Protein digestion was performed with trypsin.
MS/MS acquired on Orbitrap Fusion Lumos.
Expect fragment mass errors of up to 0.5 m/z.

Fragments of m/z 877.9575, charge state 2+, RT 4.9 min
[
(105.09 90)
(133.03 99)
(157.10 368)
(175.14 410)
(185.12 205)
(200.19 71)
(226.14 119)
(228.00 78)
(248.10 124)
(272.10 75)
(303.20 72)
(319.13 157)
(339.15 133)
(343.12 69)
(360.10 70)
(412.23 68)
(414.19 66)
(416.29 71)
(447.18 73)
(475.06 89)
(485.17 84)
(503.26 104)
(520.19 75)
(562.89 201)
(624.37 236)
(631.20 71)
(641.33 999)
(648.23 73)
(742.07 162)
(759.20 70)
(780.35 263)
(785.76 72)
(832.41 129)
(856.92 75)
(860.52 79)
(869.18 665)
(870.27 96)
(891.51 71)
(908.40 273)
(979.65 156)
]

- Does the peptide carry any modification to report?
  Yes, record carbamidomethylation on C4.

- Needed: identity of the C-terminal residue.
  Arginine, symbol R.

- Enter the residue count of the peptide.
  Peptide length = 15 residues.

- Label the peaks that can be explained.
  175.14 [y1 +R], 303.20 [y2 +Q], 416.29 [y3 +L], 641.33 [y5 +PQ], 562.89 [y9²⁺], 185.12 [b2 +AL], 272.10 [b3 +S], 503.26 [b5 +C(+57.02)A], 631.20 [b6 +Q], 759.20 [b7 +Q], 624.37 [y5-NH3], 780.35 [y6-NH3], 414.19 [b4-H2O], 485.17 [b5-H2O], 157.10 [a2], 869.18 [prec-H2O²⁺]

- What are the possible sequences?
  1. ALSC(+57.02)AQQAQRPQLQR (prob. 99%)

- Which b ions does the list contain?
  b2, b3, b5, b6 and b7.

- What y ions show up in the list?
  y1, y2, y3, y5 and y9.

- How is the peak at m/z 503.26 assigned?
  The ion observed at m/z 503.26 is b5. It represents the first 5 residues (ALSCA), charge 1+.